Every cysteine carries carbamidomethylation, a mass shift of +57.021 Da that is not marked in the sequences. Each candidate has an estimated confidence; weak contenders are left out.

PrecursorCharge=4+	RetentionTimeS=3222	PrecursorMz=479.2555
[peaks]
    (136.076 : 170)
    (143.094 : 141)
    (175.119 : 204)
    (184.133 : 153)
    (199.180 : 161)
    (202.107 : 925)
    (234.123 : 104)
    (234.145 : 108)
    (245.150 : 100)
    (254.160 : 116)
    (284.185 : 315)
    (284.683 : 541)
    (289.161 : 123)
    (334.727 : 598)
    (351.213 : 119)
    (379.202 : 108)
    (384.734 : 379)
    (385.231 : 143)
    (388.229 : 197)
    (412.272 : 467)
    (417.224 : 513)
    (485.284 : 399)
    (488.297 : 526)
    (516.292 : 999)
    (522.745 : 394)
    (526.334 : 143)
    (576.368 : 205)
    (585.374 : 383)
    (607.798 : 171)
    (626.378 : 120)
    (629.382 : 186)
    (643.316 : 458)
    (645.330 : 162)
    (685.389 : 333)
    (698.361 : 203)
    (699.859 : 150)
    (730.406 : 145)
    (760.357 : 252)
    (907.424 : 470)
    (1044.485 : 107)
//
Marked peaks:
mz,ion
136.076,immonium Y
175.119,y1
254.160,b2
289.161,y2
388.229,y3
417.224,b3
488.297,a4
516.292,b4
522.745,y8 2+
607.798,y10 2+
629.382,b5
643.316,y11 2+
645.330,y5
699.859,y12 2+
760.357,y6
907.424,y7
1044.485,y8
Peptide call: RPYVIAGLHFDQEVNR
How sure: almost certain
Modifications: none
Elemental formula: C86H132N26O24
Calculated monoisotopic mass: 1912.9908 Da
Precursor error: +1.1 ppm
Matched intensity: 45%
Cleavages seen: 12 of 15
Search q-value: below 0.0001
Observed mass: 1912.993 Da
Stretches of unproven order: R1-P2, G7-L8, Q12-E13

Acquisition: Taxonomy: Mus musculus. Sample details: strain: C57BL/6; material: jejunum enterocytes. Enzyme used for proteolysis: trypsin. These are HCD spectra.